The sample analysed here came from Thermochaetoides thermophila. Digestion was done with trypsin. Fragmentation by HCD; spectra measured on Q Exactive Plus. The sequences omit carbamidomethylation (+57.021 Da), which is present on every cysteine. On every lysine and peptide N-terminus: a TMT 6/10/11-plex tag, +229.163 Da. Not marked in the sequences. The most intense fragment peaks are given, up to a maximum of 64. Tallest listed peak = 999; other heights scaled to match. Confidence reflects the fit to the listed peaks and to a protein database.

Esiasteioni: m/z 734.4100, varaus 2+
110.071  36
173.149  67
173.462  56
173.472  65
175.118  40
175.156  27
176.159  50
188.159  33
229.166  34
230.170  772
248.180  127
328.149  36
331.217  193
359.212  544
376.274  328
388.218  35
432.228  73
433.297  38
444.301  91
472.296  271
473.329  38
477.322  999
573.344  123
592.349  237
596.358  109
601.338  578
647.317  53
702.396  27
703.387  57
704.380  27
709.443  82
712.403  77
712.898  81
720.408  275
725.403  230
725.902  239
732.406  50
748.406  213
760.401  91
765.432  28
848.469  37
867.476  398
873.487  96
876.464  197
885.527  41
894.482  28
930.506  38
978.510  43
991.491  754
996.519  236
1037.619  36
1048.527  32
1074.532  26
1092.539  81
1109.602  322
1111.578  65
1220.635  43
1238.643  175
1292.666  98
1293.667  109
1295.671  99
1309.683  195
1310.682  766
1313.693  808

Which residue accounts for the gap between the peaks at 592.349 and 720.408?
The match is glutamine (Q): gap 128.059, residue mass 128.059.

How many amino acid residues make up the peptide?
8 residues in total.

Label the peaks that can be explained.
230.17 [intact tag]; 331.22 [a1+]; 359.21 [b1+]; 376.27 [y1+]; 444.30 [a2+]; 472.30 [b2+]; 477.32 [y2+]; 573.34 [a3+]; 592.35 [y3+]; 601.34 [b3+]; 702.40 [y4-H2O+]; 703.39 [y4-NH3+]; 720.41 [y4+]; 725.40 [parent-H2O++]; 725.90 [parent-H2O++ 13C]; 748.41 [b4+]; 848.47 [a5+]; 867.48 [y5+]; 876.46 [b5+]; 978.51 [y6-H2O+]; 991.49 [b6+]; 996.52 [y6+]; 1074.53 [b7-H2O+]; 1092.54 [b7+]; 1109.60 [y7+]

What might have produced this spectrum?
ELEFQDTK
Posterior probability: 99%

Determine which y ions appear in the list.
y1, y2, y3, y4, y5, y6 and y7.